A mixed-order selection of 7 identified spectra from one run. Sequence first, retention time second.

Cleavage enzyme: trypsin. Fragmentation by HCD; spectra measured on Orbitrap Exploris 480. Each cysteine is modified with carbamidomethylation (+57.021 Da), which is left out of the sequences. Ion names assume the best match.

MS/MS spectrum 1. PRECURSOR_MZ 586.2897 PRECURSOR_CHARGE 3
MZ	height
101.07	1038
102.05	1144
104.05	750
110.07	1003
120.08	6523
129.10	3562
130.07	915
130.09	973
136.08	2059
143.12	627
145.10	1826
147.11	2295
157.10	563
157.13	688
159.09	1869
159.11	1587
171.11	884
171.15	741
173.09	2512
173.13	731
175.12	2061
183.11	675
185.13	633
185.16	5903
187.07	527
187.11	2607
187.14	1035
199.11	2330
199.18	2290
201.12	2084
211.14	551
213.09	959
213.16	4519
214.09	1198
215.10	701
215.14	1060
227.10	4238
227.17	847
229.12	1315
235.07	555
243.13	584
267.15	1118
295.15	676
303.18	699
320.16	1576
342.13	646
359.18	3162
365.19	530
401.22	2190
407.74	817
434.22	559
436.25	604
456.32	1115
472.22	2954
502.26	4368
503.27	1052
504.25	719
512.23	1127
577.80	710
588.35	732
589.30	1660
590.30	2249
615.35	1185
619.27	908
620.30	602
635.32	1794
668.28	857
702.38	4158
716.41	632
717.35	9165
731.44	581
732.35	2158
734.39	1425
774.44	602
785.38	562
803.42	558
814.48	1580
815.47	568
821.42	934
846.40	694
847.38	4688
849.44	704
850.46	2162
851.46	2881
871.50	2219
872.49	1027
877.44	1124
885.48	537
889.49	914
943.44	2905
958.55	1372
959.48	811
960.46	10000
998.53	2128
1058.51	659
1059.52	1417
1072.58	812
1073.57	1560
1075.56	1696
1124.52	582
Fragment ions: y1 +R = 175.12, y3 +PE = 401.22, y4 +T = 502.26, y5 +I = 615.35, y6 +S = 702.38, b5 = 635.32, b6 +V = 734.39, b7 +S = 821.42, y9-CH4SO = 959.48, y13-H2O(2+) = 732.35, b7-H2O = 803.42, b10-H2O = 1124.52, imm. E = 102.05, imm. M = 104.05, imm. F = 120.08
Candidate: KFDMIVSSM(+15.99)SITPER (99%)
RT: 80.5 min

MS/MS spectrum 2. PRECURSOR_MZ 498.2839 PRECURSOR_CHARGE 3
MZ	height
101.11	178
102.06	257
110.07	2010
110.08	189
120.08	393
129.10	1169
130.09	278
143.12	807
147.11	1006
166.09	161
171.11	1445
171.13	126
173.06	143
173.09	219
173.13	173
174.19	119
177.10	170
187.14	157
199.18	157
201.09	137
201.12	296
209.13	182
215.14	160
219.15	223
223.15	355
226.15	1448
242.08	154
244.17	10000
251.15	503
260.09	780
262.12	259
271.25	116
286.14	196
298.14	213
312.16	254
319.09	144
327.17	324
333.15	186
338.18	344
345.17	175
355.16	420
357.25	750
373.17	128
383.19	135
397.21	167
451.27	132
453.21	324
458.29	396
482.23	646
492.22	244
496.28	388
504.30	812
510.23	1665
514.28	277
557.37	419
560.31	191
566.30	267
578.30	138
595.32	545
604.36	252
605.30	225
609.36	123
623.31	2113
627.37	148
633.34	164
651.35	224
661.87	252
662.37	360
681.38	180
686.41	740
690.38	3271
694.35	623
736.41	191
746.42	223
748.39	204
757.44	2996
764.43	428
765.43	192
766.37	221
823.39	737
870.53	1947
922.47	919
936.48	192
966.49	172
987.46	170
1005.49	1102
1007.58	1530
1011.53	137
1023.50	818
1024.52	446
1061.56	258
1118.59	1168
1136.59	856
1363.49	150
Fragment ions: y1 +K = 147.11, y2 +P = 244.17, y3 +L = 357.25, y4 +T = 458.29, y5 +V = 557.37, y6 +E = 686.41, y7 +A = 757.44, y8 +I = 870.53, y9 +H = 1007.58, y9(2+) = 504.30, y11(2+) +SI = 604.36, y12(2+) +D = 661.87, y13(2+) +G = 690.38, b2 +IG = 171.11, b3 +D = 286.14, b4 +S = 373.17, b6 +IH = 623.31, b6(2+) = 312.16, b7 +I = 736.41, b9 +AE = 936.48, b11 +VT = 1136.59, y1-H2O = 129.10, y1-NH3 = 130.09, y2-H2O = 226.15, y13-H2O(2+) = 681.38, b4-H2O = 355.16, b6-H2O = 605.30, b11-H2O = 1118.59, a2 = 143.12, a4 = 345.17, a6 = 595.32, int GD = 173.06, int AE-CO = 173.09, int SI-CO = 173.13, int TL-CO = 187.14, int AE = 201.09, int SI = 201.12, int TL = 215.14, int IH-CO = 223.15, int GDS-H2O = 242.08, int IH = 251.15, int GDS = 260.09, int SIH = 338.18, int DSIH = 453.21, imm. K = 101.11, imm. E = 102.06, imm. H = 110.07, y12(2+) iso1 = 662.37
Candidate: IGDSIHIAEVTLPK (99%)
RT: 85.0 min

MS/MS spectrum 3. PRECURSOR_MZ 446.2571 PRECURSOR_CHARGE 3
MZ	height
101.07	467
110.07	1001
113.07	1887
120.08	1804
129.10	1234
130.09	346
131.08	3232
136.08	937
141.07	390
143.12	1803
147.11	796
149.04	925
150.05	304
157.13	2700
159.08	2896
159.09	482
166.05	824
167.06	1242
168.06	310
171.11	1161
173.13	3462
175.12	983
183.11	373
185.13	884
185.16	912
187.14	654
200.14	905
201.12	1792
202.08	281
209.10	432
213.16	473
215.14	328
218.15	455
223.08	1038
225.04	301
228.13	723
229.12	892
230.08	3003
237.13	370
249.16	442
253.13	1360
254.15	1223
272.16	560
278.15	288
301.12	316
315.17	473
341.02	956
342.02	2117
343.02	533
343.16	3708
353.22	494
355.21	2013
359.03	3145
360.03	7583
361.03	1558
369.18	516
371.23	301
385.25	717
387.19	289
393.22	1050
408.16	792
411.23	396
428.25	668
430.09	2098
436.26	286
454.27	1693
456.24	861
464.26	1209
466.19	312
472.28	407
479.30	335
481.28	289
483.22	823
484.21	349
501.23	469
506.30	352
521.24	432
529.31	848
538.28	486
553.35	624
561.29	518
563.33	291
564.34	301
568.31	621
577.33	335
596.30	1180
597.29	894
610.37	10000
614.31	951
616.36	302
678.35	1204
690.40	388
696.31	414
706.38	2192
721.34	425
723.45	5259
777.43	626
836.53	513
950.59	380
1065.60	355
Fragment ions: y1 +K = 147.11, y2 +A = 218.15, y3 +H = 355.21, y4 +V = 454.27, y5 +V = 553.35, y6 +G = 610.37, y7 +I = 723.45, y8 +I = 836.53, y9 +N = 950.59, y10 +D = 1065.60, b2 +GT = 159.08, b3 +I = 272.16, b4 +D = 387.19, b5 +N = 501.23, b6 +I = 614.31, y1-H2O = 129.10, y1-NH3 = 130.09, y2-H2O = 200.14, y2-NH3 = 201.12, y4-H2O = 436.26, b2-H2O = 141.07, b3-H2O = 254.15, b4-H2O = 369.18, b5-H2O = 483.22, b5-NH3 = 484.21, b6-H2O = 596.30, b6-NH3 = 597.29, a2 = 131.08, int IDN = 343.16, int GVVH = 393.22, int IDNI = 456.24, imm. H = 110.07
Candidate: GTIDNIIGVVHAK (99%)
RT: 81.8 min

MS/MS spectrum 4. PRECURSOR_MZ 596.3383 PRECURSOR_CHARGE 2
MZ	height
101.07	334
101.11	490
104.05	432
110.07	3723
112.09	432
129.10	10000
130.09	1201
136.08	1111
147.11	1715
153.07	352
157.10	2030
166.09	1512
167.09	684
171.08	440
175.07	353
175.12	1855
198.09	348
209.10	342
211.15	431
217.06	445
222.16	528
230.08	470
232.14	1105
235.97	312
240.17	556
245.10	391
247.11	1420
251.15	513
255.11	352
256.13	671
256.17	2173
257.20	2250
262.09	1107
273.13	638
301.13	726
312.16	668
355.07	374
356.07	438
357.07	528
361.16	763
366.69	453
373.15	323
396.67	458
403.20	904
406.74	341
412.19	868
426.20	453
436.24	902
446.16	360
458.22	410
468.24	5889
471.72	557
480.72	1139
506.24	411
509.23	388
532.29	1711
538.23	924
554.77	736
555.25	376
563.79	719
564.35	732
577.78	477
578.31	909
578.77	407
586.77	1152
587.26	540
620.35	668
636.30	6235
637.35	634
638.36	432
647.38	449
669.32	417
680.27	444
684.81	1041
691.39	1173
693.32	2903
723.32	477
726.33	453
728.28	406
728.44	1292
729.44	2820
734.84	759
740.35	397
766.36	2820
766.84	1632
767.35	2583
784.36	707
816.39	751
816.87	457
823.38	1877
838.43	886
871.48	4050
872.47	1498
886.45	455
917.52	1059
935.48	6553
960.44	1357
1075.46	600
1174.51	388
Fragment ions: y1 +R = 175.12, y2 +G = 232.14, y6 = 620.35, y7 +A = 691.39, y8 +M(+15.99) = 838.43, y9 +P = 935.48, y9(2+) = 468.24, y10(2+) +K = 532.29, b2 +KK = 257.20, b2-NH3 = 240.17, b8-H2O = 871.48, b8-NH3 = 872.47, b8-H2O(2+) = 436.24, a1 = 101.11, int PM(+15.99)AG = 373.15, imm. M = 104.05, imm. R-NH3 = 112.09
Candidate: KKPM(+15.99)AGFIAGR (99%)
RT: 37.8 min

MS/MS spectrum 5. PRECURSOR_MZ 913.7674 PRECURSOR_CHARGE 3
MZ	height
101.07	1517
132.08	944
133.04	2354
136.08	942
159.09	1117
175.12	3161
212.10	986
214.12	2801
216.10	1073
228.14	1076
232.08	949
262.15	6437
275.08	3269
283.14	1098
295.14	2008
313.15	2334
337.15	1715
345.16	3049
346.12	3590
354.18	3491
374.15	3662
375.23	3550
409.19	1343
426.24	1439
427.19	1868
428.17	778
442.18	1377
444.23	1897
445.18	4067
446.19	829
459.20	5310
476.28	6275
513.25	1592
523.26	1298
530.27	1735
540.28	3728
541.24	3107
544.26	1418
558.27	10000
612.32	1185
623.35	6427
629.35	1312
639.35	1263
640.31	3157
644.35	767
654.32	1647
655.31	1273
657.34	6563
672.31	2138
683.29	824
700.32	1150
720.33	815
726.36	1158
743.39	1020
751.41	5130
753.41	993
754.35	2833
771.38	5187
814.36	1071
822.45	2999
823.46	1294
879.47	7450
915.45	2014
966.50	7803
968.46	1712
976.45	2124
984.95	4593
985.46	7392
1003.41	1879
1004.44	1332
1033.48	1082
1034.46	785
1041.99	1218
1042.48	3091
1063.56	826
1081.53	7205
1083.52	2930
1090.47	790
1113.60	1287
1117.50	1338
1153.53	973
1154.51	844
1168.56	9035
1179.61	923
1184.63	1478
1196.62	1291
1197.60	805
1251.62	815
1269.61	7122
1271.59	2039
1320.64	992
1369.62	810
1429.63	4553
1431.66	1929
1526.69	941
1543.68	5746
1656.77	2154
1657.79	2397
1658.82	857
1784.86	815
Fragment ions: y1 +R = 175.12, y2 +S = 262.15, y3 +L = 375.23, y4 +T = 476.28, y5 +F = 623.35, y6 +Q = 751.41, y7 +A = 822.45, y8 +G = 879.47, y9 +S = 966.50, y10 +D = 1081.53, y11 +S = 1168.56, y12 +T = 1269.61, y13 +C = 1429.63, y14 +N = 1543.68, y15 +L = 1656.77, y18(2+) +PSQ = 984.95, b2 +VN = 214.12, b3 +C = 374.15, b4 +A = 445.18, b5 +L = 558.27, b6 +V = 657.34, b7 +N = 771.38, b10 +PSQ = 1083.52, y18-NH3(2+) = 976.45, b5-NH3 = 541.24, b6-NH3 = 640.31, b7-NH3 = 754.35, a5 = 530.27, a7 = 743.39, int NP = 212.10, int SQ = 216.10, int LN = 228.14, int CA = 232.08, int NC = 275.08, int PSQ-H2O = 295.14, int PSQ = 313.15, int CAL = 345.16, int NCA = 346.12, int PSQL = 426.24, int NCAL = 459.20, int PSQLN = 540.28, imm. Q = 101.07, imm. C(cam) = 133.04, y18(2+) iso1 = 985.46, y15 iso1 = 1657.79
Candidate: VNCALVNPSQLNCTSDSGAQFTLSR (99%)
RT: 99.5 min

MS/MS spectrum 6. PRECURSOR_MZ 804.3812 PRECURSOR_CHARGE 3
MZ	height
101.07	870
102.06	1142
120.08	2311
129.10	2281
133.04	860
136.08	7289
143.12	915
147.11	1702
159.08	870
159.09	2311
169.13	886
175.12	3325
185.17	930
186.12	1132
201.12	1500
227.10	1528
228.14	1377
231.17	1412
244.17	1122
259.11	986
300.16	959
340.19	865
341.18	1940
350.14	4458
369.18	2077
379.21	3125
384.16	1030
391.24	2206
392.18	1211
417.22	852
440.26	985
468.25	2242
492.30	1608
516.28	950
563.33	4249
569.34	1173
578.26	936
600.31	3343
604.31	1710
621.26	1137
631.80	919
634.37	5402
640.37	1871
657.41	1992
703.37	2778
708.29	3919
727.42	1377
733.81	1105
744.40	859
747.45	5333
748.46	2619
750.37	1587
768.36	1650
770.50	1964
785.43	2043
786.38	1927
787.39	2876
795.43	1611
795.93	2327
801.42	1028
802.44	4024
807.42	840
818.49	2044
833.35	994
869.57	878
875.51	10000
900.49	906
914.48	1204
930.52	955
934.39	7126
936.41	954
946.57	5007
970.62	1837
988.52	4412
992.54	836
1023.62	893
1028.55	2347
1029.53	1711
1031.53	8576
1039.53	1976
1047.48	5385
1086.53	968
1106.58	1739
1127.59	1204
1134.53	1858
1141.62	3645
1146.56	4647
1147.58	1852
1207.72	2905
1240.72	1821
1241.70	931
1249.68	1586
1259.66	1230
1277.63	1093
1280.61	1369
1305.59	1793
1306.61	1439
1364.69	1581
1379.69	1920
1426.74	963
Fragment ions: y1 +R = 175.12, y3 +GF = 379.21, y4 +L = 492.30, y5 +A = 563.33, y6 +A = 634.37, y7 +L = 747.45, y8 +A = 818.49, y9 +G = 875.51, y11 +CA = 1106.58, y13 +GN = 1277.63, y14 +S = 1364.69, b5 = 621.26, b6 +S = 708.29, b8 +PE = 934.39, b9 +I = 1047.48, b12 +SGN = 1305.59, b4-NH3(2+) = 259.11, int PEI = 340.19, imm. E = 102.06, imm. F = 120.08, imm. C(cam) = 133.04
Candidate: DFRDSSPEISGNCAGALAALGFR (99%)
RT: 114.3 min

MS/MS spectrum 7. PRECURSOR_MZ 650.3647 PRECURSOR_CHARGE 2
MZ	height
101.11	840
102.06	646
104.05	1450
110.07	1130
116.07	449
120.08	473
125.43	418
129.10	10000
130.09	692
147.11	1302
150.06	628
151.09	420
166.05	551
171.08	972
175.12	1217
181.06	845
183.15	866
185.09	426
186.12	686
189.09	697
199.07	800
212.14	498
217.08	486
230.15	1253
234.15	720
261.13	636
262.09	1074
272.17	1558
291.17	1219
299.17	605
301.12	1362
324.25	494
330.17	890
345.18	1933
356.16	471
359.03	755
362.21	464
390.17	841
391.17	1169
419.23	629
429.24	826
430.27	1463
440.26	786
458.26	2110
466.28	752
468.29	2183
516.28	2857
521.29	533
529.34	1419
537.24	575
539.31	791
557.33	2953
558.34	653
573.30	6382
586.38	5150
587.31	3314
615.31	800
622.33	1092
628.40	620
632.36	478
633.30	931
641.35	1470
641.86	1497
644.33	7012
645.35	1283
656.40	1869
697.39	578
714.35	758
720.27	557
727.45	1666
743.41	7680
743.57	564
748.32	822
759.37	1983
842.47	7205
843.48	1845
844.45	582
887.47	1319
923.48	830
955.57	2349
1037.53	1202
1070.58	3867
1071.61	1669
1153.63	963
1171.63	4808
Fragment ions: y1 +K = 147.11, y2 +S = 234.15, y3 +G = 291.17, y4 +A = 362.21, y6 +PG = 516.28, y7 +G = 573.30, y8 +A = 644.33, y9 +V = 743.41, y10 +V = 842.47, y11 +I = 955.57, y12 +D = 1070.58, y13 +T = 1171.63, b2 +KT = 230.15, b3 +D = 345.18, b4 +I = 458.26, b5 +V = 557.33, b6 +V = 656.40, b7 +A = 727.45, b13 = 1153.63, y1-H2O = 129.10, y1-NH3 = 130.09, b2-H2O = 212.14, b5-H2O = 539.31, a1 = 101.11, a4 = 430.27, a5 = 529.34, parent-H2O(2+) = 641.35, parent-NH3(2+) = 641.86, int TDI = 330.17, int TDIV = 429.24
Candidate: KTDIVVAGPGAGSK (99%)
RT: 43.9 min